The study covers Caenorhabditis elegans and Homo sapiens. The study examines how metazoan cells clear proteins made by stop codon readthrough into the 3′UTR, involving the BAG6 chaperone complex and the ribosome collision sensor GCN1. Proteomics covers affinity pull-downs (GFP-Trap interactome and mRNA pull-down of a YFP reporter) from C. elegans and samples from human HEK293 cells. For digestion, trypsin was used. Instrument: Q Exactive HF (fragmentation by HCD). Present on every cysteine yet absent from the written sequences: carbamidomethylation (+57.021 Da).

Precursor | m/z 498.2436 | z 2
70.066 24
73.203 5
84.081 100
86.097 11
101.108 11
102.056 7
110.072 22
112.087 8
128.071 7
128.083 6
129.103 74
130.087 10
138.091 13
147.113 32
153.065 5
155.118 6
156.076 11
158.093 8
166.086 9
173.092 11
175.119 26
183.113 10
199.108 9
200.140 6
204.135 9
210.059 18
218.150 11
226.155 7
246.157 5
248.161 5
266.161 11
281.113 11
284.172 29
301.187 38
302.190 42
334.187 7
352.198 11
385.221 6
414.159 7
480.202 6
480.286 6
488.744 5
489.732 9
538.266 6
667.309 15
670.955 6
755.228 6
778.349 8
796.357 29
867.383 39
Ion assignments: 175.12 -> y1 +R; 246.16 -> y2 +A; 538.27 -> y4 +EY; 667.31 -> y5 +E; 796.36 -> y6 +E; 867.38 -> y7 +A; 200.14 -> b2 +KA; 158.09 -> y1-NH3; 778.35 -> y6-H2O; 183.11 -> b2-NH3; 101.11 -> a1; 301.19 -> a3; 489.73 -> precursor-NH3^2; 84.08 -> immonium K-NH3; 102.06 -> immonium E; 112.09 -> immonium R-NH3
Top candidate: KAEEEYAR, probability 99%
Elemental formula: C42H66N12O16 | Theoretical neutral mass: 994.4720 Da | Error: +0.7 ppm | Share of listed intensity explained: 41% | Backbone bonds with an ion: 6 of 7 | Organism: Caenorhabditis elegans | Observed mass: 994.473 Da